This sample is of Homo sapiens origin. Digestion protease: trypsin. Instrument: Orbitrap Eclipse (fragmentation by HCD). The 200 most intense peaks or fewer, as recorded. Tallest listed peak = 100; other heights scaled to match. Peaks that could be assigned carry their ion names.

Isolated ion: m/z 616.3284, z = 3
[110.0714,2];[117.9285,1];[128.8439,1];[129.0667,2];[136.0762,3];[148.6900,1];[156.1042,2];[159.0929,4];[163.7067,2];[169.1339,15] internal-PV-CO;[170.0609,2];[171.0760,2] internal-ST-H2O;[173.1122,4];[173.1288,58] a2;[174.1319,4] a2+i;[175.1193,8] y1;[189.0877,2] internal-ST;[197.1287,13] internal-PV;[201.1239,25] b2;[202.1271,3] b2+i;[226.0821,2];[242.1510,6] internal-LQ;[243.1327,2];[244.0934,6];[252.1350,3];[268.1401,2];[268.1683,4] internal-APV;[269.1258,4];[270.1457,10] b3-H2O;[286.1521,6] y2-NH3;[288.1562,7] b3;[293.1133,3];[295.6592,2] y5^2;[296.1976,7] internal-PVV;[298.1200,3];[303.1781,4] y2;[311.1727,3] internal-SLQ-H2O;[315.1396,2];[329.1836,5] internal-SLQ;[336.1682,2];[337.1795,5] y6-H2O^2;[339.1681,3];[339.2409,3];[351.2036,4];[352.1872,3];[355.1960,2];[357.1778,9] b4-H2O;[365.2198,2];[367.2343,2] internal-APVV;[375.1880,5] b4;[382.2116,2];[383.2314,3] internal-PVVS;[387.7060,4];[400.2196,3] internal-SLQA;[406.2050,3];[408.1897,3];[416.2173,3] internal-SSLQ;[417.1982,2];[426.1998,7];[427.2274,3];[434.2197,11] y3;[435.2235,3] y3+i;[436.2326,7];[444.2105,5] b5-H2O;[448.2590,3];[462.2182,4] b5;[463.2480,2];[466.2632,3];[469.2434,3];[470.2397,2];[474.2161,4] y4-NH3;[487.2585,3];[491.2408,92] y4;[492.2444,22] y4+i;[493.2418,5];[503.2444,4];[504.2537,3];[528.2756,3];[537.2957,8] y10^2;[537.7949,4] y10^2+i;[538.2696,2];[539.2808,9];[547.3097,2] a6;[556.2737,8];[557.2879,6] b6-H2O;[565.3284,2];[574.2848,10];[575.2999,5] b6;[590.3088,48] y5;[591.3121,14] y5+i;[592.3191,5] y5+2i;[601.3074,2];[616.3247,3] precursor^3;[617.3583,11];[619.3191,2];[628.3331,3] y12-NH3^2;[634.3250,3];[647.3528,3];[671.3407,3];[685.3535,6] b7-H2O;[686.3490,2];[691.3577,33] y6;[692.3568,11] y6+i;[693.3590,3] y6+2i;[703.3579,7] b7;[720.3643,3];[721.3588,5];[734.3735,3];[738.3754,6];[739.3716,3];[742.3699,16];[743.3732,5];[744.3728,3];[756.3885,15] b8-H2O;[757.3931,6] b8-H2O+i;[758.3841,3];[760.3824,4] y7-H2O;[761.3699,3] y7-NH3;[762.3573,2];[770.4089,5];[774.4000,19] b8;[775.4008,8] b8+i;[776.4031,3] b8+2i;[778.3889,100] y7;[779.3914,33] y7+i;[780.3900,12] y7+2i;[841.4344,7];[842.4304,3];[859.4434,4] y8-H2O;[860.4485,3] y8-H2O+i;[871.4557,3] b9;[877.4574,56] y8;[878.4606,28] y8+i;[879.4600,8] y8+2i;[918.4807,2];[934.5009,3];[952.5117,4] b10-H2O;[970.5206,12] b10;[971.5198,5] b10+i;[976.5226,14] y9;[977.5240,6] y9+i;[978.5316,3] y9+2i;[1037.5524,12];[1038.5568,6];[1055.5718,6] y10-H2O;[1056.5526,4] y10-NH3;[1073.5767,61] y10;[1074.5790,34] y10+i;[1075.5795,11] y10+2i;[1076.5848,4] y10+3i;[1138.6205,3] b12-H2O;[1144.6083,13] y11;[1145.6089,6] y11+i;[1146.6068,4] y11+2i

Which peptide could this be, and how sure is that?
SLSSSLQAPVVSTVGMQR
Conf.: almost certain

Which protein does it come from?
Keratin, type I cytoskeletal 20 (KRT20, P35900), residues 11 to 28.

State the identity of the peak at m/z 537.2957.
At m/z 537.2957 the ion is y10^2, which denotes the last 10 residues (PVVSTVGMQR), charge 2+.